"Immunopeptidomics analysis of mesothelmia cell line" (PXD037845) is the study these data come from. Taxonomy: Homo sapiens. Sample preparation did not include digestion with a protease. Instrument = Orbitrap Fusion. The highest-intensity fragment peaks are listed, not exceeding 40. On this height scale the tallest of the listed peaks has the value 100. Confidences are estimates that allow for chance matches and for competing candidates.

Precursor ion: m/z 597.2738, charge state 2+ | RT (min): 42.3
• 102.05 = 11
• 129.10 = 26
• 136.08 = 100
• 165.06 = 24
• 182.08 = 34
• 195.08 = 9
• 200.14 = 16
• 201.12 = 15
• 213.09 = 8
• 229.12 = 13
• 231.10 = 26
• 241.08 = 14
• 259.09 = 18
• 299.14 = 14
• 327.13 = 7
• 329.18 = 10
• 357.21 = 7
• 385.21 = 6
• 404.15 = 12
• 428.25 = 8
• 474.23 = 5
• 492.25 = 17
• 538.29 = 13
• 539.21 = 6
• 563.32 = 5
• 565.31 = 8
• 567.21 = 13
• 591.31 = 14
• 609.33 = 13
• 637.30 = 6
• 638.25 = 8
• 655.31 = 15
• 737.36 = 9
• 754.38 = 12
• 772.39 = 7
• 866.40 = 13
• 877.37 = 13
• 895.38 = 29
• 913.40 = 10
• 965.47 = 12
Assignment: EEYYAKEVY, 0.99
Modifications: none
Calculated monoisotopic mass: 1192.5288 Da
Precursor error: +3.5 ppm
Intensity explained: 73%
Cleavages seen: 6 of 8
Source protein: Transforming growth factor beta-2 proprotein (TGFB2, P61812)
Residues: 96-104
Protein's organism: Homo sapiens
Neutral mass: 1192.533 Da
Annotated peaks:
102.05: a1
136.08: imm(Y)
182.08: y1
200.14: internal AK
201.12: internal EV-CO
229.12: internal EV
231.10: a2
241.08: b2-H2O
259.09: b2
299.14: internal YY-CO
327.13: internal YY
329.18: internal AKE
357.21: internal KEV
404.15: b3-H2O
428.25: internal AKEV
492.25: internal YAKE
538.29: y4
567.21: b4-H2O
591.31: y5-H2O
609.33: y5
638.25: b5-H2O
754.38: y6-H2O
772.39: y6
895.38: b7-H2O
913.40: b7